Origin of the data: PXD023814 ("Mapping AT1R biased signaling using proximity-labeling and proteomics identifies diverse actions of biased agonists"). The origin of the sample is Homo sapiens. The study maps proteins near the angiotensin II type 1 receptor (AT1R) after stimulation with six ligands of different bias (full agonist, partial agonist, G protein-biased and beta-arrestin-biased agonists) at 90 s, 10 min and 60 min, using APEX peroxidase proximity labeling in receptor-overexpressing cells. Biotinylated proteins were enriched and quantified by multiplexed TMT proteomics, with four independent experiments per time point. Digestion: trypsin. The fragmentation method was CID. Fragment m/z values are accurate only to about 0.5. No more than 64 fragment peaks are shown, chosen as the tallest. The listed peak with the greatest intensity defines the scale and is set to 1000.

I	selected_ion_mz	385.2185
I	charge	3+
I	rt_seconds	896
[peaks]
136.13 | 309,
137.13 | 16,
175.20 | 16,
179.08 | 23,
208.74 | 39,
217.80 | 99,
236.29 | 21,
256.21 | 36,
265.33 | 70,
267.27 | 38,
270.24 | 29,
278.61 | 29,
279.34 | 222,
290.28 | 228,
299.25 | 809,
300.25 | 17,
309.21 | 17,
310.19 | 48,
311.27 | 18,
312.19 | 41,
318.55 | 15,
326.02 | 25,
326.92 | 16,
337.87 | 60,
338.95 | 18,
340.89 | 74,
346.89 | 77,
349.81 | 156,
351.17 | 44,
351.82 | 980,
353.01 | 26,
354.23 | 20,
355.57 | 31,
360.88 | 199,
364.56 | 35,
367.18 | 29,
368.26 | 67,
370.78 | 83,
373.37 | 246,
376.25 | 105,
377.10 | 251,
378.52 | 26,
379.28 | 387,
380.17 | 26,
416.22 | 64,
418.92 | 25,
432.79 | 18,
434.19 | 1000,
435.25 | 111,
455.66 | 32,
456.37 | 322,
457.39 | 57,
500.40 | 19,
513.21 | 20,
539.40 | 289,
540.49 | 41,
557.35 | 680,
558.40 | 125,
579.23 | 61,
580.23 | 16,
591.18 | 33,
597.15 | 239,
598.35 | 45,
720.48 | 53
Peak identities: 377.10 (y3), 434.19 (y4), 217.80 (y4²⁺), 597.15 (y5), 299.25 (y5²⁺), 349.81 (y6²⁺), 456.37 (b2), 557.35 (b3), 279.34 (b3²⁺), 720.48 (b4), 360.88 (b4²⁺), 539.40 (b3-H2O), 351.82 (b4-H2O²⁺), 290.28 (y2 or y5-H2O²⁺), 379.28 (parent-H2O³⁺), 136.13 (Imm-Y), 435.25 (y4+i), 457.39 (b2+i), 540.49 (b3-H2O+i), 558.40 (b3+i)
What it could be:
1. [TMT6plex]-LITYGSDR [99%]
Elemental formula: C48[13C]4H85N12[15N]O16; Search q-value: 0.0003; Precursor neutral mass: 1152.634 Da; Stretches of unproven order: L1-I2, S6-R8